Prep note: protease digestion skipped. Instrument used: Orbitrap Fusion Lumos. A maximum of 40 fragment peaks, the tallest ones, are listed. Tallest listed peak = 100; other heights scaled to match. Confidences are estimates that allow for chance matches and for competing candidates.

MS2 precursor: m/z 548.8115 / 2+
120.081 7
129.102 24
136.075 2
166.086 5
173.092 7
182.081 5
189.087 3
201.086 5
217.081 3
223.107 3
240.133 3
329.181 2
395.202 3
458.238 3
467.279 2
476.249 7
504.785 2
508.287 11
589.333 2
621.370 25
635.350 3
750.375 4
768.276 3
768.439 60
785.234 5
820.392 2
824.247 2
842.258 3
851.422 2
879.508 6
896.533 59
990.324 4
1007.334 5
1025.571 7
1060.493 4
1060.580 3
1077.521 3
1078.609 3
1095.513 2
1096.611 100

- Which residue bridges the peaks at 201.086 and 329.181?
  The observed gap, 128.095, agrees with the residue mass of lysine (K), 128.095.

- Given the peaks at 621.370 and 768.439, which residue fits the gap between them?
  The spacing comes out at 147.069. That corresponds to phenylalanine (F), residue mass 147.068.

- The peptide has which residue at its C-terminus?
  Tyrosine, written Y.

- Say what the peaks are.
  F immonium = 120.081 | Y immonium = 136.075 | a2 = 173.092 | y1 = 182.081 | b2 = 201.086 | b3 = 329.181 | y3 = 395.202 | b4-H2O = 458.238 | b4 = 476.249 | y4 = 508.287 | b5 = 589.333 | y5 = 621.370 | y6 = 768.439 | y7-NH3 = 879.508 | y7 = 896.533 | y8 = 1025.571 | prec = 1096.611

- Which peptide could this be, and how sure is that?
  AEKFILRGY
P(correct): 0.99

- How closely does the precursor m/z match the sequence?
  The expected m/z is 548.8111, making the error +0.7 ppm.

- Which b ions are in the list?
  b2, b3, b4 and b5.